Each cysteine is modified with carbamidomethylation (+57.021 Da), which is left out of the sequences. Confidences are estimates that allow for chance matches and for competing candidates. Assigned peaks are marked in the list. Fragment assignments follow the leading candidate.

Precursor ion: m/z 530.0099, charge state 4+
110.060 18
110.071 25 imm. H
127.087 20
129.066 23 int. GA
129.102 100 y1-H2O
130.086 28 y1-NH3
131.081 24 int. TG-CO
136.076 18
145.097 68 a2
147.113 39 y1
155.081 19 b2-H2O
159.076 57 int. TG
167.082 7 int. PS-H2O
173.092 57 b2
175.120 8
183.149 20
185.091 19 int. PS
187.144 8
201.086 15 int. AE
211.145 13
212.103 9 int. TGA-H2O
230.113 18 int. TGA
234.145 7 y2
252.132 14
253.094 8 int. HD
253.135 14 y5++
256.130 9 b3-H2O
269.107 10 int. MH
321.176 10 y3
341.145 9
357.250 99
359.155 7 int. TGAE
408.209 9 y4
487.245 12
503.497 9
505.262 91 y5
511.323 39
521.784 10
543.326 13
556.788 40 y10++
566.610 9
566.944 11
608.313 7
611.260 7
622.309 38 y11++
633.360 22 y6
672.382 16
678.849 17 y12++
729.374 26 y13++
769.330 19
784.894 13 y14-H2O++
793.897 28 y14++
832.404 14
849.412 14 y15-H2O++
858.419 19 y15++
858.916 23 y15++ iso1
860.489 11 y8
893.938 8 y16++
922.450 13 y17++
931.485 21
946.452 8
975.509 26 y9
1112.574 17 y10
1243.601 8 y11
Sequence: ATTGAEETLMHDQVKPSSSK
Chance of being right: 99%
Modified residues: none; Molecular formula: C87H145N25O34S; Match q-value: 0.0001; Species: Homo sapiens; Precursor neutral mass: 2116.010 Da

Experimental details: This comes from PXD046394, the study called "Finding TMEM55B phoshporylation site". Sample origin: Homo sapiens. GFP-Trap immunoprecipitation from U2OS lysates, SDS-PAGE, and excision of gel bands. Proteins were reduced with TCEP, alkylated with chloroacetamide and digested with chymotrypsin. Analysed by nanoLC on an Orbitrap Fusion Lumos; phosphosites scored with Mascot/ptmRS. MS/MS on Orbitrap Fusion Lumos, fragmentation by HCD.